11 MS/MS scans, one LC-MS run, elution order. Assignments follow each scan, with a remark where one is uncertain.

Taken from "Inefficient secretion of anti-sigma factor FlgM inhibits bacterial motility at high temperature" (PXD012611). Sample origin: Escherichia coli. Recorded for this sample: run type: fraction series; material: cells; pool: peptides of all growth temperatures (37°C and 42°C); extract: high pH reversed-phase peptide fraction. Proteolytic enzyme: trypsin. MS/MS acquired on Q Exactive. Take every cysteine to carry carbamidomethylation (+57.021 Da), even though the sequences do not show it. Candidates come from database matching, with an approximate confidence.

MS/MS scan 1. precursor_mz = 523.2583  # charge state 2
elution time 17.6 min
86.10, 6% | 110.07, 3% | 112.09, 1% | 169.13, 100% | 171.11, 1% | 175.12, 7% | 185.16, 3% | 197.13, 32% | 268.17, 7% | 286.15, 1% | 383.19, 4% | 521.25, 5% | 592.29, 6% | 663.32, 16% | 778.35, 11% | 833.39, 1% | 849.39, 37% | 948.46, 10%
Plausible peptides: no reliable match

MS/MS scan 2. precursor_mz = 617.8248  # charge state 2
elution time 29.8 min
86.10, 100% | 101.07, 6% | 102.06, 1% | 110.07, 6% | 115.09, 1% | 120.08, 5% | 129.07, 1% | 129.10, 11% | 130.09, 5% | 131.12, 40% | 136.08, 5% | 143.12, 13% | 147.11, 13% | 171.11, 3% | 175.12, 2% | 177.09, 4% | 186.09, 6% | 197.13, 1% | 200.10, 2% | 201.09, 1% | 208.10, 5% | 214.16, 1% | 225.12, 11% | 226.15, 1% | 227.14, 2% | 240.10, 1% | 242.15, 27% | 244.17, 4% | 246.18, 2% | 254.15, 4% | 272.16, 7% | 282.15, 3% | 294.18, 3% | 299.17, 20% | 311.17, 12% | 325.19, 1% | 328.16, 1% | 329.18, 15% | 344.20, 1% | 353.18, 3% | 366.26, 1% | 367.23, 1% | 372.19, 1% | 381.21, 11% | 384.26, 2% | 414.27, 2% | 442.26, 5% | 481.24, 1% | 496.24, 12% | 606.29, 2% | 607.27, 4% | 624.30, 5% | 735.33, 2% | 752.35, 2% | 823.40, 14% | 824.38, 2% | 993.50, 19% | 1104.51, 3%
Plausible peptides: unknown

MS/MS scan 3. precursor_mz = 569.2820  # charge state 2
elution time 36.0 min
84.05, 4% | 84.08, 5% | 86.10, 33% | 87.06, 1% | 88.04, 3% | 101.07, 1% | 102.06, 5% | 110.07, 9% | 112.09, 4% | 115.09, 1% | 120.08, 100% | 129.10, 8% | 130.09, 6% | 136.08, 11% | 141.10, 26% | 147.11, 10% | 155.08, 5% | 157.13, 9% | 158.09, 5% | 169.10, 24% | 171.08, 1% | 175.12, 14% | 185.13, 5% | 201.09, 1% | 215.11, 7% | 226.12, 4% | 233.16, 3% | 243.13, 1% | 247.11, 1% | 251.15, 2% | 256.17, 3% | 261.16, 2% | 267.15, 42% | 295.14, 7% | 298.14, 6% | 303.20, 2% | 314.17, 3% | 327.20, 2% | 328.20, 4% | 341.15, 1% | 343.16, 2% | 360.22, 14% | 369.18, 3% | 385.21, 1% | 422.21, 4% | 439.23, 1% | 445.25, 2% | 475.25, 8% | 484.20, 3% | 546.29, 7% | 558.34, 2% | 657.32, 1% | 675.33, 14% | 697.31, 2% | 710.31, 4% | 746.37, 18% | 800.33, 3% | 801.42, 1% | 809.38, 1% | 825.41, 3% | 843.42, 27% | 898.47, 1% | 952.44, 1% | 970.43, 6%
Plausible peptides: unknown

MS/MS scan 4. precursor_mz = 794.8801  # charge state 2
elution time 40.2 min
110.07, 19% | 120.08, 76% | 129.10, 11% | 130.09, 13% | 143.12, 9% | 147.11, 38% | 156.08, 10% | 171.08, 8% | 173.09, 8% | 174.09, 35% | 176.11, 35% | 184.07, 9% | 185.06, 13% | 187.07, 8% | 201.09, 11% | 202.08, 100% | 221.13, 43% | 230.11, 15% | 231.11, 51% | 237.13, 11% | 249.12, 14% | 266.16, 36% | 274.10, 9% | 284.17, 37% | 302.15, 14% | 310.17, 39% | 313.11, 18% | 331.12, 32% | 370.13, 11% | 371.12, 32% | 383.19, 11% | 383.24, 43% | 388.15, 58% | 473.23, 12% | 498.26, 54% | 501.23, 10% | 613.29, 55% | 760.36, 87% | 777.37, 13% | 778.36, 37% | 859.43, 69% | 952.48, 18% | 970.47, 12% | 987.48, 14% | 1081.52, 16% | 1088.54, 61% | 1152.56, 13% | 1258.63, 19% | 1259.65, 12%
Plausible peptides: no peptide assigned

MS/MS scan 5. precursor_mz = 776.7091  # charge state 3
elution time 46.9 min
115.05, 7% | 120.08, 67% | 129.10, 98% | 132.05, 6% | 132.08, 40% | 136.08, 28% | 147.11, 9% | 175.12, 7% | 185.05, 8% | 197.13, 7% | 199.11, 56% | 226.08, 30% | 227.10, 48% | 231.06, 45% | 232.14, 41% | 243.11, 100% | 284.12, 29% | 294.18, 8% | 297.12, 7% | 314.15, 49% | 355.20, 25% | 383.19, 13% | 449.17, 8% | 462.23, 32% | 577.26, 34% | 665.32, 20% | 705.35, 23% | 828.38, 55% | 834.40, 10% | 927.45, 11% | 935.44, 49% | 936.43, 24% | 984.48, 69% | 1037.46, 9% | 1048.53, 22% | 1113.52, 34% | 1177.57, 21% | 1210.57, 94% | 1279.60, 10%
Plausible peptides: no peptide assigned

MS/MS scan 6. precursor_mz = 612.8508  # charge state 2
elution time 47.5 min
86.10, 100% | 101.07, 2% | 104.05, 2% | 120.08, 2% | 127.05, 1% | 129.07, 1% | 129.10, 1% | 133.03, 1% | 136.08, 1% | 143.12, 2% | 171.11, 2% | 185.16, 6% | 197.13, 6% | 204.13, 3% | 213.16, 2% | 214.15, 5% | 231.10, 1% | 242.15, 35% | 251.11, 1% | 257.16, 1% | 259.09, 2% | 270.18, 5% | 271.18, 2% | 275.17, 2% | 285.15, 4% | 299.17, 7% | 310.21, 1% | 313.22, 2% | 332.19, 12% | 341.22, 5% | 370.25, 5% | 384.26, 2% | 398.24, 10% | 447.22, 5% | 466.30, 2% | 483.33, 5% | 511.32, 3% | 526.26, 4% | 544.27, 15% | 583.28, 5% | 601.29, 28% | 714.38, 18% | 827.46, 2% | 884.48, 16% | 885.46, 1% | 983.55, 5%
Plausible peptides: unassigned

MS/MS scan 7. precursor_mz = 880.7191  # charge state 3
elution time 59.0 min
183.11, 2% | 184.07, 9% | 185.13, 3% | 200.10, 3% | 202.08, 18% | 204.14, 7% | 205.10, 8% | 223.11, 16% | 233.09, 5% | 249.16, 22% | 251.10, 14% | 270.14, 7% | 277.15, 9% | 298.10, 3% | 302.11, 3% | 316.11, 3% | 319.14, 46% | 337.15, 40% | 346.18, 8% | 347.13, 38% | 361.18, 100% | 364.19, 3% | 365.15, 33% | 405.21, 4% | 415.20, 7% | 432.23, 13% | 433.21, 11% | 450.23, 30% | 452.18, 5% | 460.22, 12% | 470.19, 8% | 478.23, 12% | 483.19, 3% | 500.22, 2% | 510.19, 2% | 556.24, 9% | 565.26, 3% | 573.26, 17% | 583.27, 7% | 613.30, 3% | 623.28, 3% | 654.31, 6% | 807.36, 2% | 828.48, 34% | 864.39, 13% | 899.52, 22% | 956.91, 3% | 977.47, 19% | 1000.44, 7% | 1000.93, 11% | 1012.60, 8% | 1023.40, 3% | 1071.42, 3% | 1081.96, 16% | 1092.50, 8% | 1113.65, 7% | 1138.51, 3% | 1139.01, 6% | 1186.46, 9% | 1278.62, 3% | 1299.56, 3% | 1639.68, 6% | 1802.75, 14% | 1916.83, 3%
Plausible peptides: not identified

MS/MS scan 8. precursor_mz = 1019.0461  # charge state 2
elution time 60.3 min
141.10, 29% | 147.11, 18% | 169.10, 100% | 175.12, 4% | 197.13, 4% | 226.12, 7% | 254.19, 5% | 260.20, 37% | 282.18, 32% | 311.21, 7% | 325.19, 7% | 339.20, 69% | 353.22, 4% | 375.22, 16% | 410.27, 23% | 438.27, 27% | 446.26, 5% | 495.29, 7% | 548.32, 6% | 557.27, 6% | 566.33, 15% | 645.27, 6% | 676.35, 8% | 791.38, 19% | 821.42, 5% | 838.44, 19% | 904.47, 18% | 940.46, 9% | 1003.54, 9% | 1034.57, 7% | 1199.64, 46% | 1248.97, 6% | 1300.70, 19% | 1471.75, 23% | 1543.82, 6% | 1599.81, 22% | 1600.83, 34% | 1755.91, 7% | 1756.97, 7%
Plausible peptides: no confident match

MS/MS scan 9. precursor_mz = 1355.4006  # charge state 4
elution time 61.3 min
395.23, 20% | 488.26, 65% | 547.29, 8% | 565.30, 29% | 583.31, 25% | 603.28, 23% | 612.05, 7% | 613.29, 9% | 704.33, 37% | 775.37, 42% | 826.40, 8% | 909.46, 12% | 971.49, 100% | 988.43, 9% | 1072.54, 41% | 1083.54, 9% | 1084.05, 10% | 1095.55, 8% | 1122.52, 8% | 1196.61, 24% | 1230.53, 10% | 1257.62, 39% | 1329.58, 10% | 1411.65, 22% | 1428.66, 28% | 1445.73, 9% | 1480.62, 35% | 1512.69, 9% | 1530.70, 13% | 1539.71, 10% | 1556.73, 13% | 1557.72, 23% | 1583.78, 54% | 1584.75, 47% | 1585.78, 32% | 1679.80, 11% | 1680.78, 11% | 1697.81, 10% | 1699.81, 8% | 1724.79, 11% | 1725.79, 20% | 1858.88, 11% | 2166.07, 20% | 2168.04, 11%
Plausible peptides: no reliable match

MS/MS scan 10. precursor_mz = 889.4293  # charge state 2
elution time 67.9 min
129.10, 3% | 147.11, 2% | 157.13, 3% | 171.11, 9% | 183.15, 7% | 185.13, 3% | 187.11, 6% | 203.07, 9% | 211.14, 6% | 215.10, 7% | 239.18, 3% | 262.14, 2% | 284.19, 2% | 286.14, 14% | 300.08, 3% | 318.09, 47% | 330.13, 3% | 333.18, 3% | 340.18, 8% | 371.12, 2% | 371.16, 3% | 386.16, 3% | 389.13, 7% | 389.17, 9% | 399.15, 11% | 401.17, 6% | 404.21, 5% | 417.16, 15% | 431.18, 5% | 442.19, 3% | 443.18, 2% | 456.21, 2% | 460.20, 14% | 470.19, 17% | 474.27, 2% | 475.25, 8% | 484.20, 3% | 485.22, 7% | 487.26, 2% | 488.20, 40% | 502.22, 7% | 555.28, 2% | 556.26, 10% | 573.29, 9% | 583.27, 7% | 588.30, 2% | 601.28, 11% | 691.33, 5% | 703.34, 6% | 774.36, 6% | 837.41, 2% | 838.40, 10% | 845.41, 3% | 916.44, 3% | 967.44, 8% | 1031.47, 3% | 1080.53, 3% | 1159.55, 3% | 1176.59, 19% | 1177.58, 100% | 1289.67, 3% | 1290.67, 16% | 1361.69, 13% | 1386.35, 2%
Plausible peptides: unknown

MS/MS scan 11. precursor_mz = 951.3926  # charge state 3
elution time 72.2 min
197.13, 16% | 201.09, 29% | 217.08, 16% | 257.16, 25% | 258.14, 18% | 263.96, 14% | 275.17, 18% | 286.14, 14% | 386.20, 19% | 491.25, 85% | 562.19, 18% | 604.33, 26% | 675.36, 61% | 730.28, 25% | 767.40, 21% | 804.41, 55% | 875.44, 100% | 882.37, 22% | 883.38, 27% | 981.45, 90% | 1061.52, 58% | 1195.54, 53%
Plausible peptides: no confident match